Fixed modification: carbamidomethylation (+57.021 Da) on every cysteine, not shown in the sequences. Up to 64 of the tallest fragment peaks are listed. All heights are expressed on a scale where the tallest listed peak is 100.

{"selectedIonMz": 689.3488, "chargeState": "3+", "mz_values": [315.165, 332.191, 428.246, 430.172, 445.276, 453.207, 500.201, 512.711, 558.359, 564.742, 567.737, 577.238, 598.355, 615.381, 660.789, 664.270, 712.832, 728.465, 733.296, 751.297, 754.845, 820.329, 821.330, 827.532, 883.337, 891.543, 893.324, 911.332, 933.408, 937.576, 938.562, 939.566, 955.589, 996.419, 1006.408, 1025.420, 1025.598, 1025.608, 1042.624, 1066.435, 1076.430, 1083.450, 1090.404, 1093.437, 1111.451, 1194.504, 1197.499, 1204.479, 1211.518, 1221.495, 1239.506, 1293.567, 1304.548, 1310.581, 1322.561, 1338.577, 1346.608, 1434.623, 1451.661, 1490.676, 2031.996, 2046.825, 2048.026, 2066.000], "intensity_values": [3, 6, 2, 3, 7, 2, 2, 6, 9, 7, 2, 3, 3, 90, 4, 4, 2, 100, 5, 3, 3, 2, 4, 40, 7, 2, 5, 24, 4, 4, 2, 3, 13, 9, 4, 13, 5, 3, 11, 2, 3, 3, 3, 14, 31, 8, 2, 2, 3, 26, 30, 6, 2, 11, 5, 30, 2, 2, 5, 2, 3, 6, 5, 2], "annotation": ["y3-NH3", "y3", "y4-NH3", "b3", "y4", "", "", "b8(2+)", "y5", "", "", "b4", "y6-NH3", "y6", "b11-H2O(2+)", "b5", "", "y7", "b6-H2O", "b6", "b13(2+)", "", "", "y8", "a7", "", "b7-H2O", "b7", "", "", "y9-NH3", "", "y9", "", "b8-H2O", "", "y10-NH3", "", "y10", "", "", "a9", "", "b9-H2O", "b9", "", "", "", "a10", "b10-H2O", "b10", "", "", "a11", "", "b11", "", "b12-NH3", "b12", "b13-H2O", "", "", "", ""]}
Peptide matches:
1. YEHFSSCLSQVLGLLNAK [0.99]
Molecular formula: C92H144N24O28S
Precursor error: -2.8 ppm
Bonds covered: 13 of 17
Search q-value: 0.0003
Organism: Mus musculus
Measured neutral mass: 2065.025 Da
Order taken from the database: Y1-H3, N16-K18

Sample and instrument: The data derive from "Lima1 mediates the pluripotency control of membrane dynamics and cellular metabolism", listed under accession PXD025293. Species: Mus musculus. Conditions of this sample: treatment: proximity-dependent biotinylation of Lima1 interactors; extract: anti-biotin antibody enrichment of biotinylated peptides. Enzymatic digestion was performed using trypsin. Acquired on timsTOF Pro. Processing: isotope clusters collapsed and converted to charge 1; other peaks left as measured.